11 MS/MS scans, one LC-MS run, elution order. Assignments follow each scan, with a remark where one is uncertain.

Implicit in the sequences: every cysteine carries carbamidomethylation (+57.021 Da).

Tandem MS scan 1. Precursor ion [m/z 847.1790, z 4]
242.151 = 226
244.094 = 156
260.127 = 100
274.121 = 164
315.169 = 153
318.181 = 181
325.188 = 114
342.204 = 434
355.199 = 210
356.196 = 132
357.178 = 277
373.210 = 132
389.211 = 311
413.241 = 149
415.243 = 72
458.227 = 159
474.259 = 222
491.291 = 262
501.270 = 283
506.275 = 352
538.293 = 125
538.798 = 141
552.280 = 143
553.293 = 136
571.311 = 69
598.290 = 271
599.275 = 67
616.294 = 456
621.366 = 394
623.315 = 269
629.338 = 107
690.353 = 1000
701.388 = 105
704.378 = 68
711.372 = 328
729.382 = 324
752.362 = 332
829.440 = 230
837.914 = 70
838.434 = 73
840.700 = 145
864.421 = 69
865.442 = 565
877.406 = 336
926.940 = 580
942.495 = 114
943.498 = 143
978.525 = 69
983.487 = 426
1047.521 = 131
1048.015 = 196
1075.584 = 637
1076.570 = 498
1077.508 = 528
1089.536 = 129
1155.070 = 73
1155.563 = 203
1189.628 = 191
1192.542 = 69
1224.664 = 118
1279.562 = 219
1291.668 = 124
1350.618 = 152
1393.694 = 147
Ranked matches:
#1 ADEEHKKQTGGSLEDQVIQTNPILEAYGNAK with an M+2 precursor - more likely than not, 70%
#2 ADEEHKKQTGGSLEDQVIQTN(+0.98)PILEAYGNAK with an M+1 precursor - less likely, 15%
The 1 Da shift has two readings: isotope or deamidation.
What each peak is under the best match:
1075.584  y10+
926.940  b17++
865.442  y8+
983.487  b18++
877.406  b16++
752.362  y7+
389.211  y4+
623.315  y6+
1155.563  b21++ iso1
1048.015  b19++ iso1
1189.628  y11+
315.169  y3-NH3+
552.280  y5+
538.798  y10++ iso1
1047.521  b19++
1089.536  b20-NH3++
538.293  y10++
325.188  internal NPI
1155.070  b21++
978.525  y9+

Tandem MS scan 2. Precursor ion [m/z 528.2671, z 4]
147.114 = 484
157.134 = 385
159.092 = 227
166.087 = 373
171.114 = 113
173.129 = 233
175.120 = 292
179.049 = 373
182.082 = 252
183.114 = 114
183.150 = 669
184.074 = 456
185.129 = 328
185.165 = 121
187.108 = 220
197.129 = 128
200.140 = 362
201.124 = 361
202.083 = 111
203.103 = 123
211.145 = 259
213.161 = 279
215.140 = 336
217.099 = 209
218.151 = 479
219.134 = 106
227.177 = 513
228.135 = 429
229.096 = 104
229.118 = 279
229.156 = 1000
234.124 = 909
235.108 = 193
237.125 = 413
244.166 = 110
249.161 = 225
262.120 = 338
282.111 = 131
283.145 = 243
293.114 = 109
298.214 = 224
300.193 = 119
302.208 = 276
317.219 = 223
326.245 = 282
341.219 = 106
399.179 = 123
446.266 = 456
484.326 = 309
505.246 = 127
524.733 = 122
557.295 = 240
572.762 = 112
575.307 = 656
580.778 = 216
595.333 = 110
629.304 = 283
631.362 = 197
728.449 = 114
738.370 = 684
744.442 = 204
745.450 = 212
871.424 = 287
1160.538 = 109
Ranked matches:
#1 NFDFEKHELPIYEEVAK with an M+2 precursor - almost certain, 99%
PTMs: none
Species: Nematostella vectensis
Residues the ladder does not order: N1-F2, D3-L9
What each peak is:
234.124  a2+
738.370  y6+
575.307  y5+
147.114  y1+
218.151  y2+
446.266  y4+
200.140  y2-H2O+
201.124  y2-NH3+
262.120  b2+
629.304  b10++
557.295  y5-H2O+
317.219  y3+
580.778  b9++
300.193  y3-NH3+
1160.538  b9+

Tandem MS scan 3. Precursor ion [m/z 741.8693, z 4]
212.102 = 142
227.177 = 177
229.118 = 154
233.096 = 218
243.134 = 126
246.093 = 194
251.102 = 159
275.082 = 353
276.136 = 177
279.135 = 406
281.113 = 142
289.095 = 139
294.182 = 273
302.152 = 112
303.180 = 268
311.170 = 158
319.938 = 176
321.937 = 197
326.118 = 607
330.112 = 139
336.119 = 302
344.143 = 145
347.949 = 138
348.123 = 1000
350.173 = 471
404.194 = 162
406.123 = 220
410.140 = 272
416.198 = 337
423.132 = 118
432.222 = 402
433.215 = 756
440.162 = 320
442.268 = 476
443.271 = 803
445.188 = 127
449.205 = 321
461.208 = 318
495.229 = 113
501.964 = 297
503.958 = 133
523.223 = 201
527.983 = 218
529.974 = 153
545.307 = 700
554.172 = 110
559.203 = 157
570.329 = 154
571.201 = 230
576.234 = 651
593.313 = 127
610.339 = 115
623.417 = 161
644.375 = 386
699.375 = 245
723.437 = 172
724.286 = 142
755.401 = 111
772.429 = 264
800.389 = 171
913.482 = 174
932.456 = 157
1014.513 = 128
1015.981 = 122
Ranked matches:
#1 ENRLDTALTVDKGMDLEECQVIEQR with an M+2 precursor - highly likely, 90%
PTMs: only the fixed ones
Species: Nematostella vectensis
Residues the ladder does not order: E1-A7, V10-E18, Q24-R25
What each peak is:
545.307  y4+
432.222  y3+
644.375  y5+
303.180  y2+
772.429  y6+
913.482  b8+
800.389  b7+
932.456  y7+
1014.513  b9+
1015.981  b18++
755.401  y6-NH3+

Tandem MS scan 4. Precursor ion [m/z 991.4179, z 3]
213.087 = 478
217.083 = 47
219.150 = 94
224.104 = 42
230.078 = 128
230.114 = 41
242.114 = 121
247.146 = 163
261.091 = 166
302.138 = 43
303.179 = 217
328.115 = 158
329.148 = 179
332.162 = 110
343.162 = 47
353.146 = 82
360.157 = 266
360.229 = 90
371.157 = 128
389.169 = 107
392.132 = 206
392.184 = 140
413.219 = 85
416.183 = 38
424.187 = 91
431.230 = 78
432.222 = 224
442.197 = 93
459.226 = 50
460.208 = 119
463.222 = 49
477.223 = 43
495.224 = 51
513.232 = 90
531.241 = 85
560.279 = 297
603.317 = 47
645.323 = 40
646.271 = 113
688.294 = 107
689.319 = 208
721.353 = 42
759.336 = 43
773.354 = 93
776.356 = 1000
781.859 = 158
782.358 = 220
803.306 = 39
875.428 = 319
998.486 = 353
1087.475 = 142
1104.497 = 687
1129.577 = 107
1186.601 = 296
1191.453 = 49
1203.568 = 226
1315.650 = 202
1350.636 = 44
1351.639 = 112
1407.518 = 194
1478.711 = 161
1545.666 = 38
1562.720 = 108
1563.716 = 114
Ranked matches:
#1 ASTEAADDDWETDPDFVNDVSEQEQR with an M+3 precursor - almost certain, 99%
PTMs: none
Species: Nematostella vectensis
Residues the ladder does not order: A1-E4, D8-E11, T12-D13, P14-D15, N18-D19, Q25-R26
What each peak is:
776.356  y6+
1104.497  y9+
213.087  internal DP
875.428  y7+
560.279  y4+
360.157  internal PDF
1203.568  y10+
432.222  y3+
782.358  y13++ iso1
303.179  y2+
689.319  y5+
1407.518  b13+
329.148  internal VND
247.146  internal FV
328.115  internal DPD
781.859  y13++
1087.475  y9-NH3+
371.157  b4-H2O+
230.078  internal ND
242.114  b3-H2O+
460.208  b5+
1563.716  y13+ iso1
646.271  b7+
1351.639  y11+ iso1
1562.720  y13+
688.294  internal PDFVND
389.169  b4+
219.150  internal FV-CO
442.197  b5-H2O+
773.354  y13-NH3++
513.232  b6-H2O+
531.241  b6+
459.226  internal PDFV
1191.453  b11+
217.083  internal TD
1350.636  y11+
302.138  internal TEA
759.336  y6-NH3+
416.183  internal NDVS

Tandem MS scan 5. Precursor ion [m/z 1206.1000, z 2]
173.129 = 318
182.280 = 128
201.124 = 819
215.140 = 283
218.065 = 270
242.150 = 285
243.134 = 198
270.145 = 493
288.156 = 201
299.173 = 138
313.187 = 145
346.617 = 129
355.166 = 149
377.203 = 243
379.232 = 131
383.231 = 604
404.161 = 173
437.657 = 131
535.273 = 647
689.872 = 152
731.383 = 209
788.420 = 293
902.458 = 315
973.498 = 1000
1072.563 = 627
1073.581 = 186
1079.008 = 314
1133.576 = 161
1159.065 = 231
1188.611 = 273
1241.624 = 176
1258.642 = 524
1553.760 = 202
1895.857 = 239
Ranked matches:
#1 TVSLLGNN(+0.98)GMYWVANGPVSATEK with an M+2 precursor - more likely than not, 75%
#2 TVSLLGN(+0.98)NGMYWVANGPVSATEK with an M+2 precursor - less likely, 15%
Species: Nematostella vectensis
What each peak is under the best match:
973.498  y10+
201.124  b2+
535.273  y5+
1072.563  y11+
383.231  b4-H2O+
1258.642  y12+
270.145  b3-H2O+
173.129  a2+
902.458  y9+
788.420  y8+
377.203  y3+
1895.857  y18+
731.383  y7+
288.156  b3+
1241.624  y12-NH3+

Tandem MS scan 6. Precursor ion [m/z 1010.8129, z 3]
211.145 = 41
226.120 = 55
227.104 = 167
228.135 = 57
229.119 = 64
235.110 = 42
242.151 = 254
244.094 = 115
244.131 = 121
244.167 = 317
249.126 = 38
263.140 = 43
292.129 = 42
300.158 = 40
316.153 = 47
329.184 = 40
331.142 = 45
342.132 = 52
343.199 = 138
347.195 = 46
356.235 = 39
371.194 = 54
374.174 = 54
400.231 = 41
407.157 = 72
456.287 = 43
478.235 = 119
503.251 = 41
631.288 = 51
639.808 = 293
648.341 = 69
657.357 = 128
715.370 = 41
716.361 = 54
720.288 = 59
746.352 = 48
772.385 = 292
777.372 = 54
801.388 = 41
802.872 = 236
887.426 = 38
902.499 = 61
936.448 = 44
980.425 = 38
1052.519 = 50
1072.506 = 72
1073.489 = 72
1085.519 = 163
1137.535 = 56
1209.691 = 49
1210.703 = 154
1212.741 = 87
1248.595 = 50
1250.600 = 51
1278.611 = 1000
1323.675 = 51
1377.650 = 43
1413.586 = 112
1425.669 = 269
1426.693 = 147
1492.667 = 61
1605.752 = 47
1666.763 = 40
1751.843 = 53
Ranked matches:
#1 KAADSLADPSEYENLFPEFQEAVMAEK with an M+1 precursor - about even, 45%
#2 KAADSLADPSEYEN(+0.98)LFPEFQEAVMAEK - about even, 40%
The 1 Da shift has two readings: isotope or deamidation.
Species: Nematostella vectensis
What each peak is under the best match:
1278.611  y11+
639.808  y11++
772.385  b8+
1425.669  y12+
802.872  b15++
227.104  internal PE
1085.519  b11+
657.357  b7+
478.235  y4+
244.094  internal EN
407.157  internal YEN
648.341  y6+
720.288  internal PSEYEN
228.135  internal NL
777.372  y7+
374.174  internal FPE
1751.843  b16+
631.288  y11-NH3++
1248.595  b12+
1052.519  y9+
316.153  internal DSL
347.195  y3+
1377.650  b25++
300.158  internal LAD
329.184  b7++
887.426  y8-H2O+

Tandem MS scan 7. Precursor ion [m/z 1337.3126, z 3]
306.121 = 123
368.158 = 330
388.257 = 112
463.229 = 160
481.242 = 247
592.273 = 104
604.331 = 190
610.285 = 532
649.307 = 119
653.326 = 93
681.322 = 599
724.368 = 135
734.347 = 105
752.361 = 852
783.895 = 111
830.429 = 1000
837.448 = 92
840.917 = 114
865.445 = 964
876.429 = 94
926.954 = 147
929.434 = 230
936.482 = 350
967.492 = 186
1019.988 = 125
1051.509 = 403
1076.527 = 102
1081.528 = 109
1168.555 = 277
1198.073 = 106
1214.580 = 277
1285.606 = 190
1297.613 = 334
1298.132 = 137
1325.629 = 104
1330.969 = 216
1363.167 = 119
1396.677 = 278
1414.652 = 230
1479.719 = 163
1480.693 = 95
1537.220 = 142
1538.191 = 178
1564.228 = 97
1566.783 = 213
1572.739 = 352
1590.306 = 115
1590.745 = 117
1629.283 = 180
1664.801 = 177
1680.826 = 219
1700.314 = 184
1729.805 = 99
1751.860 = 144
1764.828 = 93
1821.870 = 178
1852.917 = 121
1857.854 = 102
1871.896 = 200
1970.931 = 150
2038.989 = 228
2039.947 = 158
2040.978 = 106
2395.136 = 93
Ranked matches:
#1 HETLEAAIADYAETVNELGETANGLVESNHPESEQIK with an M+1 precursor - almost certain, 99%
PTMs: none
Species: Nematostella vectensis
Residues the ladder does not order: H1-E2, T14-V15, N16-E17, G19-E20, G24-L25, P31-E32, S33-E34, Q35-K37
What each peak is:
830.429  y7+
865.445  b8+
752.361  b7+
681.322  b6+
610.285  b5+
1051.509  b10+
1572.739  y29++
936.482  b9+
1297.613  y11+
368.158  b3+
1396.677  y12+
1168.555  y10+
1214.580  b11+
481.242  b4+
929.434  b17++
1414.652  b13+
2038.989  y19+
1680.826  y15+
1330.969  parent-H2O+++
1566.783  y14+
1871.896  y35++
604.331  y5+
1285.606  b12+
967.492  y8+
1700.314  y32++
1629.283  y30++
1664.801  y31++
1479.719  y27++
463.229  b4-H2O+
1970.931  b18+
926.954  y17++
1751.860  y16+
1537.220  y28++
1298.132  y24++
724.368  a7+
1019.988  y19++
1852.917  y17+
649.307  y11++
840.917  y15++
388.257  y3+
783.895  y14++
1081.528  y9+
1198.073  y22++
734.347  b7-H2O+
592.273  b5-H2O+
1857.854  b17+
1076.527  y20++
1564.228  y29-NH3++
876.429  y16++
2395.136  y22+
653.326  a6+
1764.828  y33++
837.448  a8+

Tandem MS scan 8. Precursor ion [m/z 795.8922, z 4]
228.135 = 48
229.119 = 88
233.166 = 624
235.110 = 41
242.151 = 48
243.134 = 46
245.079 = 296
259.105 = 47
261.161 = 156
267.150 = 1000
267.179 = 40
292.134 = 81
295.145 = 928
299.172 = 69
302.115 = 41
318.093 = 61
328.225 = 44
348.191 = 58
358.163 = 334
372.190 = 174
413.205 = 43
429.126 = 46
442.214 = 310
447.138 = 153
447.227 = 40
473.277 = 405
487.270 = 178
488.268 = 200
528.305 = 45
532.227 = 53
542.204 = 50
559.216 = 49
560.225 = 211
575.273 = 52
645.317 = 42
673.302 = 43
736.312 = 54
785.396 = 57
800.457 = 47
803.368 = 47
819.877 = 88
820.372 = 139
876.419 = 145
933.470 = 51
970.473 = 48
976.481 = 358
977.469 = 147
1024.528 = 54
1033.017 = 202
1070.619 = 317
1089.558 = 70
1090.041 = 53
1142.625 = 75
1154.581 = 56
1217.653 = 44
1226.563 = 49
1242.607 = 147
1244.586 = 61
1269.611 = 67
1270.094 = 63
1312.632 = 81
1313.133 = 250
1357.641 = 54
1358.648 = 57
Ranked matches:
#1 FFFISDDELLSILGSHDPTCVQEHMIK with an M+2 precursor - highly likely, 90%
PTMs: only the fixed ones
Species: Nematostella vectensis
Residues the ladder does not order: S5-E8, S11-I12, G14-H16, P18-V21, Q22-E23, H24-K27
What each peak is:
267.150  a2+
295.145  b2+
976.481  y17++
358.163  internal DEL
442.214  b3+
1313.133  y23++ iso1
1033.017  y18++
447.138  internal SDDE
1242.607  y10+
876.419  y15++
820.372  y14++ iso1
819.877  y14++
1312.632  y23++
1089.558  y19++
318.093  internal SDD
348.191  internal FIS
1358.648  y11+ iso1
785.396  y6+
1357.641  y11+
528.305  y4+

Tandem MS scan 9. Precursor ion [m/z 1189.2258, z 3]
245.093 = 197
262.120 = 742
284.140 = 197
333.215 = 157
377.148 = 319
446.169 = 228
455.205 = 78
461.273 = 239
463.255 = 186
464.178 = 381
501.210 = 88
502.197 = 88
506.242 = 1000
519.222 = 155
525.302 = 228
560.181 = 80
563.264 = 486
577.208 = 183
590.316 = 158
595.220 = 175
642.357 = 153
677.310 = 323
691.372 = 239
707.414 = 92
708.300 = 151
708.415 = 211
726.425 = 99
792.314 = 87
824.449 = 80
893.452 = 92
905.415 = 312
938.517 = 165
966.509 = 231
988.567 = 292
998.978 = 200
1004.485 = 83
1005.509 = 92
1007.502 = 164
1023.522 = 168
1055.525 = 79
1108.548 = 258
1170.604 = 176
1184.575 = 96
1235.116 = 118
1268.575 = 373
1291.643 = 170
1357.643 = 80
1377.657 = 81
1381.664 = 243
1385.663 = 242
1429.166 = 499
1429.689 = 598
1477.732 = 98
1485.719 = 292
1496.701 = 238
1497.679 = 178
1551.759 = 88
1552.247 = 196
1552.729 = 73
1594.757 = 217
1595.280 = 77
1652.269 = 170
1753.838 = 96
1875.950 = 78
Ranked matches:
#1 NFDSMLSGMLTEEIKDSGIDLCTNTTTEQVSK with an M+1 precursor - almost certain, 99%
PTMs: only the fixed ones
Species: Nematostella vectensis
Residues the ladder does not order: N1-F2, G8-M9, L10-T11, K15-D16, S17-I19, V30-K32
What each peak is:
262.120  b2+
1429.166  y26++
464.178  b4+
1268.575  y11+
377.148  b3+
1485.719  y27++
1108.548  y10+
1381.664  y12+
1385.663  y25++
461.273  y4+
691.372  y6+
1496.701  y13+
446.169  b4-H2O+
1594.757  y29++
998.978  y18++
245.093  b2-NH3+
577.208  b5-H2O+
595.220  b5+
1291.643  y23++
1652.269  y30++
1007.502  y9+
590.316  y5+
333.215  y3+
708.300  b6+
1753.838  y16+
1184.575  y21++
893.452  y8+
1055.525  y19++

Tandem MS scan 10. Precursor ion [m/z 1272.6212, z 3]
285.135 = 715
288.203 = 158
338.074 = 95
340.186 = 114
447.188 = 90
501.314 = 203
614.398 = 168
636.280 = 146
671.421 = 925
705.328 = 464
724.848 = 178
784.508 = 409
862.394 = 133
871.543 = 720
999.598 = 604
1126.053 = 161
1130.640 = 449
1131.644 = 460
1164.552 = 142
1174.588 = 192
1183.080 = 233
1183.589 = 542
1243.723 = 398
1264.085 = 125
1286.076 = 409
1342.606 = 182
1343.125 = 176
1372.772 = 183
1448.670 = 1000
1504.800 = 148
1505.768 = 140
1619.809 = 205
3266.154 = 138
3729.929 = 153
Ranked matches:
#1 HFPWHPELEGFAPGTFSEQDMELMQSLGLNVLR with an M+3 precursor - about even, 55%
#2 HFPWHPELEGFAPGTFSEQ(+0.98)DMELMQSLGLNVLR with an M+2 precursor - less likely, 35%
The 1 Da shift has two readings: isotope or deamidation.
What each peak is under the best match:
1448.670  b12+
671.421  y6+
871.543  y8+
285.135  b2+
999.598  y9+
1183.589  y21++ iso1
705.328  b5+
1131.644  y10+ iso1
1130.640  y10+
784.508  y7+
1243.723  y11+
1183.080  y21++
501.314  y4+
1174.588  y21-NH3++
1372.772  y12+
724.848  b12++
614.398  y5+
1126.053  y20-NH3++
288.203  y2+
340.186  internal PEL

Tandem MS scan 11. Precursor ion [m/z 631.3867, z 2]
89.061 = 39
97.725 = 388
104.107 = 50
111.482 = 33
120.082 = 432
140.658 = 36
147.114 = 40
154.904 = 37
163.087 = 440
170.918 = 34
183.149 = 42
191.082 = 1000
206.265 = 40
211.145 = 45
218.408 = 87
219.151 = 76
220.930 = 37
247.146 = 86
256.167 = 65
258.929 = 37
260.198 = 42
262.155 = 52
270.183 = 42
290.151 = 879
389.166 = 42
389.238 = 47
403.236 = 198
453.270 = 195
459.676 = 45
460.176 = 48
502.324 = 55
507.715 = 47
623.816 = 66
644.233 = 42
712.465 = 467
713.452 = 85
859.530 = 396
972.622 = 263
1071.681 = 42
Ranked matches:
#1 (+43.01)-FVLFPILELK - highly likely, 90%
PTMs: carbamylation on the N-terminus
Precursor mass error: +8.4 ppm
Species: Nematostella vectensis
Residues the ladder does not order: P5-I6
What each peak is:
191.082  b1+
290.151  b2+
712.465  y6+
163.087  a1+
120.082  immonium F
859.530  y7+
972.622  y8+
403.236  b3+
453.270  internal PILE
502.324  y4+
262.155  a2+
389.238  y3+
211.145  internal PI
260.198  y2+
183.149  internal PI-CO
1071.681  y9+
147.114  y1+

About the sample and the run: Origin (species): Nematostella vectensis. Sample conditions: material: whole polyps (3 females pooled); strain: North Carolina population; treatment: control (20 °C, normal conditions). Protease used: trypsin. Note that the data were acquired on Q Exactive with HCD fragmentation.